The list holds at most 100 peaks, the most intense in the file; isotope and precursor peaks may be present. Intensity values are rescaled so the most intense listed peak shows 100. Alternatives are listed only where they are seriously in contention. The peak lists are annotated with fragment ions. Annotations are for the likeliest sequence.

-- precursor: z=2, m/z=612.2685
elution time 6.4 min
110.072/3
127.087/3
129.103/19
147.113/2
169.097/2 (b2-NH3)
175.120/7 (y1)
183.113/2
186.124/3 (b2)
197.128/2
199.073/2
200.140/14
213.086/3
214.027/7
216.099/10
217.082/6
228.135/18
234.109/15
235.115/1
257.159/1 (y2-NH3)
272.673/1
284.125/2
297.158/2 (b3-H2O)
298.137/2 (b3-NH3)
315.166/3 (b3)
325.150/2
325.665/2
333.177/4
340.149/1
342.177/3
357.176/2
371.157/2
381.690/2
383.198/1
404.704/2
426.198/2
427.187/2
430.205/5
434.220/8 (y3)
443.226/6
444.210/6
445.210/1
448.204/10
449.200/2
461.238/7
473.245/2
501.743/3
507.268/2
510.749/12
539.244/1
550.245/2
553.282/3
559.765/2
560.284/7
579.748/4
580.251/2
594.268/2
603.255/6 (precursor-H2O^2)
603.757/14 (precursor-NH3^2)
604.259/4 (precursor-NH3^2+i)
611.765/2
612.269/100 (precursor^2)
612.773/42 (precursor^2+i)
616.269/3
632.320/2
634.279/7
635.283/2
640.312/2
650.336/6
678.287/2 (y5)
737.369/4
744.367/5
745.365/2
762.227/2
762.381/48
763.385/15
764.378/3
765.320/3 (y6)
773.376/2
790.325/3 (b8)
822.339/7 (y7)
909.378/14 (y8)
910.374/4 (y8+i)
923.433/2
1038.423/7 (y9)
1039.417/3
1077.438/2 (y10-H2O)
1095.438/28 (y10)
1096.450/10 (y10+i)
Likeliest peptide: KGESGSEDC[+57.0215]VR
Reliability: secure, 99%
Modifications: carbamidomethylation on C9
Share of listed intensity explained: 46%
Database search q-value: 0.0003
Precursor neutral mass: 1222.522 Da
Order not fixed by the main ion series: E7-D8, C9-V10

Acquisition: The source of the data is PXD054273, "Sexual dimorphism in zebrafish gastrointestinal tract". This sample is of Danio rerio origin. Experimental condition: material: gastrointestinal tract. Digestion protease: trypsin. Setup: Q Exactive HF, HCD.